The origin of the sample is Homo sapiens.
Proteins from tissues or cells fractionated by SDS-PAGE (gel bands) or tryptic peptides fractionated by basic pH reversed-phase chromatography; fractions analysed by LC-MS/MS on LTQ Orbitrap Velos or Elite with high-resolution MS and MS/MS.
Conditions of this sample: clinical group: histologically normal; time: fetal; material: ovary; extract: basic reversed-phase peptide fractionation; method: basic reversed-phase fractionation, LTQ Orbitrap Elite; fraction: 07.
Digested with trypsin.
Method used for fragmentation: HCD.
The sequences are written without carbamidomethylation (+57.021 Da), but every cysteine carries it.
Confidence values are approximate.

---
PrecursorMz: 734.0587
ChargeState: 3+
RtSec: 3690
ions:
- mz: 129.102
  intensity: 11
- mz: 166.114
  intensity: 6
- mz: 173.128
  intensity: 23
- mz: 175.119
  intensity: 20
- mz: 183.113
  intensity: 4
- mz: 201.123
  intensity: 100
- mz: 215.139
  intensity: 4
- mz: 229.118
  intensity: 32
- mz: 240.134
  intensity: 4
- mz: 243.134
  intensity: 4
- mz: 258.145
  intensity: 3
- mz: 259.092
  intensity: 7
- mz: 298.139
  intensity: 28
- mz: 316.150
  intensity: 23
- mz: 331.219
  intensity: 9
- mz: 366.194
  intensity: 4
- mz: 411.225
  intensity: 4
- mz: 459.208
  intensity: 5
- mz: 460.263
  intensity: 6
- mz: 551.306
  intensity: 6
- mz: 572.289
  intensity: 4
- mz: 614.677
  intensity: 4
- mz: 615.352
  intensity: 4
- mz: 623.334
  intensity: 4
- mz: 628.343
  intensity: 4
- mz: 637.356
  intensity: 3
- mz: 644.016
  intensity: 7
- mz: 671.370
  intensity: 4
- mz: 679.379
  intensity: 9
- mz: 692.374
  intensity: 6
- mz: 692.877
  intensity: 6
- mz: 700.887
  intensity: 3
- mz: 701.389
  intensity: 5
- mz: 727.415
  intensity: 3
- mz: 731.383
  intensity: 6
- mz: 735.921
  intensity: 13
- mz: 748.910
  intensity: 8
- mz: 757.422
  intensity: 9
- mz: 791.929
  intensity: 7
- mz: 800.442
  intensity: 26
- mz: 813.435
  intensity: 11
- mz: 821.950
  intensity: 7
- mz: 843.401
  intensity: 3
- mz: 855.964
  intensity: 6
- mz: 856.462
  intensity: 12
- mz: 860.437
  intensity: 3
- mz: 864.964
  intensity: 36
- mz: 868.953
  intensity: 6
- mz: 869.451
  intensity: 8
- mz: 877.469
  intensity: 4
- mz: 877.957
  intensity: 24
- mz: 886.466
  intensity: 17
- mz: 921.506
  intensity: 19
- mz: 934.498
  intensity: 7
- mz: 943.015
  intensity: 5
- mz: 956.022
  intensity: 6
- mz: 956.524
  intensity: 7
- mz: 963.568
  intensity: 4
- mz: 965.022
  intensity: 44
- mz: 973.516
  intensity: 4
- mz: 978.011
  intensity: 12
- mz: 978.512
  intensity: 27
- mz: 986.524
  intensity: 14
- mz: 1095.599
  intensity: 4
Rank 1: [Carbamyl]-DLSLEEIQKKLEAAEERR
Conf.: 60%
Competing matches: DLSLEEIQK[Carbamyl]KLEAAEERR, probability 35%
Observed mass: 2199.154 Da
Fragment annotation (best match): y2^2+ at 166.114 | y1 at 175.119 | y2 at 331.219 | y6^2+ at 366.194 | int(SLEE) at 459.208 | y3 at 460.263 | y9^2+ at 551.306 | y15^3+ at 614.677 | y10^2+ at 615.352 | y11^2+ at 679.379 | y12-17^2+ at 727.415 | y6 at 731.383 | y12^2+ at 735.921 | y13-17^2+ at 791.929 | y13^2+ at 800.442 | b7 at 843.401 | y14-18^2+ at 855.964 | y14-17^2+ at 856.462 | y14^2+ at 864.964 | y15^2+ at 921.506 | y16-18^2+ at 956.022 | y16-18^2+ 13C at 956.524 | y16^2+ at 965.022 | y8 at 973.516